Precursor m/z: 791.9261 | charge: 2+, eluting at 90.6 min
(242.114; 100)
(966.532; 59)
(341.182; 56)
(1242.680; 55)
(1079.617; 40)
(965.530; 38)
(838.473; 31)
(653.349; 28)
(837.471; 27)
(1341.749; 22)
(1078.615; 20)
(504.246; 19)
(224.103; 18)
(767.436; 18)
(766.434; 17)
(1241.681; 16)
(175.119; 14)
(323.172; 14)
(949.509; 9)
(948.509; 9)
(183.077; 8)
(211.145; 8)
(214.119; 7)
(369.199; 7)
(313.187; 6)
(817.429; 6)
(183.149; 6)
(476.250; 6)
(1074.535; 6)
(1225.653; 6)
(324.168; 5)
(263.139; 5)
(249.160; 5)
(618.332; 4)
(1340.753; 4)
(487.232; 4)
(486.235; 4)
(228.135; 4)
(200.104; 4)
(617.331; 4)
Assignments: 1074.535 is y10
Top hit: GQPLIIDGELDADVK, 60%; alternatively something unlisted, 40%

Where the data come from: Species sampled: Bombyx mori. Recorded for this sample: material: whole animal; time: egg, freshly laid (white); stage: egg. Protease used: trypsin. Fragmentation by HCD; spectra measured on Orbitrap Exploris 480.